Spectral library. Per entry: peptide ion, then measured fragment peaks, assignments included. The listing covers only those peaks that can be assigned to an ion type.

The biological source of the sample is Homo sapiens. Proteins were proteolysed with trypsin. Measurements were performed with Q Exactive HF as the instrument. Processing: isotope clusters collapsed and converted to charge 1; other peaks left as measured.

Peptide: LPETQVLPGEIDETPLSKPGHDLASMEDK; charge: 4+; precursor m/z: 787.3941
155.08: 10 [int. PG]
183.15: 16 [a2]
211.14: 11 [b2]
216.13: 18 [int. SK]
245.08: 15 [int. DE]
262.14: 14 [y2]
284.12: 27 [int. PGE]
298.18: 11 [int. PLS]
397.21: 10 [int. LPGE]
426.27: 10 [int. PLSK]
456.21: 10 [int. PETQ]
512.23: 29 [int. PGEID]
542.27: 10 [y15+++]
555.28: 13 [int. PETQV]
569.29: 11 [b5]
600.27: 14 [y11++]
609.25: 9 [y5]
650.34: 10 [b6-H2O]
668.36: 48 [b6]
753.45: 10 [a7]
781.45: 44 [b7]
793.38: 15 [y7]
908.40: 10 [y8]
1064.56: 28 [b10]
1199.54: 77 [y11]
1624.80: 100 [y15]
1725.85: 17 [y16]
1854.89: 11 [y17]
1969.91: 25 [y18]
Confidence: 99%

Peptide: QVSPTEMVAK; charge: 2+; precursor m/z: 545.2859
147.11: 41 [y1]
200.14: 100 [a2]
211.11: 16 [b2-NH3]
218.15: 28 [y2]
228.13: 14 [b2]
297.16: 16 [b3-H2O]
328.15: 15 [int. PTE]
362.14: 12 [int. TEM]
388.20: 18 [y7++]
415.18: 11 [int. SPTE]
448.26: 13 [y4]
459.19: 21 [int. PTEM]
624.30: 19 [b6-H2O]
678.35: 23 [y6]
755.33: 18 [b7-H2O]
775.40: 27 [y7]
862.44: 21 [y8]
Confidence: 99%

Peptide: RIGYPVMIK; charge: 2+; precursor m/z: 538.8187
147.11: 55 [y1]
260.20: 28 [y2]
490.28: 50 [b4]
587.33: 14 [b5]
658.41: 46 [a6]
686.40: 100 [b6]
789.44: 94 [a7]
817.44: 99 [b7]
902.52: 58 [a8]
930.52: 11 [b8]
Confidence: 99%

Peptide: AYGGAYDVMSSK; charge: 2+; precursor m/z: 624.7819
147.11: 14 [y1]
186.09: 6 [int. GGA]
207.11: 100 [a2]
221.09: 5 [int. YG]
234.15: 9 [y2]
235.11: 14 [b2]
264.13: 6 [a3]
279.10: 10 [int. YD]
292.13: 8 [b3]
321.18: 25 [y3]
349.15: 6 [b4]
350.13: 7 [int. AYD]
378.17: 7 [int. YDV]
452.22: 20 [y4]
551.28: 17 [y5]
666.31: 13 [y6]
829.38: 13 [y7]
957.45: 6 [y9]
1014.45: 33 [y10]
Confidence: 99%